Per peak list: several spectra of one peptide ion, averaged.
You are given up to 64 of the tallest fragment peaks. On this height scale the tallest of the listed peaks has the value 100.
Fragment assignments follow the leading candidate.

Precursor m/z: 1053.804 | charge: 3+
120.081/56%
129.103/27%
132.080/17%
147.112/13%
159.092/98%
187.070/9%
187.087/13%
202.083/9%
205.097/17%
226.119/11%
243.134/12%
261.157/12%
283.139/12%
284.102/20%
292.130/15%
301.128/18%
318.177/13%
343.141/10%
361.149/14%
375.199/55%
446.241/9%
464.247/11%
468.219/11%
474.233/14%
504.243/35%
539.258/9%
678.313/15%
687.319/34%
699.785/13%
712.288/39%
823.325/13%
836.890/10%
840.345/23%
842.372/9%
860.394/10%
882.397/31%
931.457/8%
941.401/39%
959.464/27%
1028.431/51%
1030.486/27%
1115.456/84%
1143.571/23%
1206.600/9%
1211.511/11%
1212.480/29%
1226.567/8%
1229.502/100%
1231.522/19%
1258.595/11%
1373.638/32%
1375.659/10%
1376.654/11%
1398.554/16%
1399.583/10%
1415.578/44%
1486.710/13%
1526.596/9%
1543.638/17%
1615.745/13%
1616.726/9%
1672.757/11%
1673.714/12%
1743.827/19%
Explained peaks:
imm. F	120.081
y1-18	129.103
y1	147.112
imm. W	159.092
internal EG	187.070
b2-18	187.087
internal NS	202.083
b2	205.097
internal IE	243.134
b3	292.130
internal WN	301.128
b4-18	361.149
b5-18	474.233
b14-18^2+	678.313
b14^2+	687.319
y12-18^2+	699.785
y7-18	823.325
b17^2+	836.890
b9-18	842.372
b9	860.394
a10	931.457
b10	959.464
b11	1030.486
b12	1143.571
y11-18	1212.480
b13	1258.595
b14	1373.638
y12-18	1398.554
y12-17	1399.583
b15	1486.710
y14-18	1526.596
b16	1615.745
b16 isotope	1616.726
b17	1672.757
y15	1673.714
b18	1743.827
Match: FGSSISGSHVAIDDIEGAWNSSTQYEGGN(+45.99)K
Assignment confidence: 90%
Formula: C134H199N37O50S; Explained intensity: 49%; Bond coverage: 13 of 29; Protein: Glutamine synthetase (glnA, P0A9C5); Protein's organism: Escherichia coli; Order taken from the database: F1-G2, S4-H9, W19-N29

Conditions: The biological material was derived from Escherichia coli. The spectra were recorded with HCD fragmentation.